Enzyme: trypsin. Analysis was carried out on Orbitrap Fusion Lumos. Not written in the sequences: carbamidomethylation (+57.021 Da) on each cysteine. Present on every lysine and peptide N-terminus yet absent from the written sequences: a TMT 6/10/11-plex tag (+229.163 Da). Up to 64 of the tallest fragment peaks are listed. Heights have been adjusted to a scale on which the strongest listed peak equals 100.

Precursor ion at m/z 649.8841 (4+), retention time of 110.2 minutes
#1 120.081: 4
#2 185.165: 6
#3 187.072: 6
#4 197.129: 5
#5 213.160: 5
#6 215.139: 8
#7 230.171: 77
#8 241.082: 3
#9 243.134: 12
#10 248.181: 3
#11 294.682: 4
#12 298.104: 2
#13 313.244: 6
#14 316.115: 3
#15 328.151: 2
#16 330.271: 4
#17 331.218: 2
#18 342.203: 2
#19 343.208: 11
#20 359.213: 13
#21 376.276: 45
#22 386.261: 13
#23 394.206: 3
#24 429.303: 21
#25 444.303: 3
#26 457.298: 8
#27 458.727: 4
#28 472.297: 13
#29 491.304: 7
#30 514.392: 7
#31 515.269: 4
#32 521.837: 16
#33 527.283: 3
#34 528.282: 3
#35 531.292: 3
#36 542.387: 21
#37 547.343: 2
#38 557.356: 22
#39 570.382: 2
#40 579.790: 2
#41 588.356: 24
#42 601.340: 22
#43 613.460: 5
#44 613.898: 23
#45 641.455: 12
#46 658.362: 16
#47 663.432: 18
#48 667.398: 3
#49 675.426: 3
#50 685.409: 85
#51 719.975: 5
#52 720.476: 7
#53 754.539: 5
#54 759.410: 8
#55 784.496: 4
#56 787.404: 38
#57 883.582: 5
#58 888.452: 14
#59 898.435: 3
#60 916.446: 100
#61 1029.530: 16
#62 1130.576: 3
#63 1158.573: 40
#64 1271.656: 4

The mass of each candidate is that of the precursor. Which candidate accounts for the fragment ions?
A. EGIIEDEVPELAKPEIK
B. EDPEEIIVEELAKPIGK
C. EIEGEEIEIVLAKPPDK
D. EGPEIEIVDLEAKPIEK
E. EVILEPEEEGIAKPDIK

Candidate C.

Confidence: 99%
Identified fragments: 185.17 = internal IV-CO | 187.07 = internal EG | 213.16 = internal IV | 215.14 = internal IE-CO | 230.17 = intact tag | 243.13 = internal IE | 294.68 = y3++ | 298.10 = internal EGE-H2O | 316.12 = internal EGE | 331.22 = a1 | 342.20 = internal EIV | 343.21 = y4++ | 359.21 = b1 | 376.28 = y1 | 429.30 = internal AK | 444.30 = a2 | 472.30 = b2 | 491.30 = y2 | 521.84 = y5++ | 542.39 = internal LAK | 557.36 = y6++ | 588.36 = y3 | 601.34 = b3 | 613.90 = y7++ | 641.46 = internal VLAK | 658.36 = b4 | 663.43 = y8++ | 667.40 = y4-H2O | 685.41 = y4 | 719.98 = y9++ | 720.48 = y9++ 13C | 759.41 = a5 | 784.50 = y10++ | 787.40 = b5 | 888.45 = a6 | 898.44 = b6-H2O | 916.45 = b6 | 1029.53 = b7 | 1130.58 = a8 | 1158.57 = b8 | 1271.66 = b9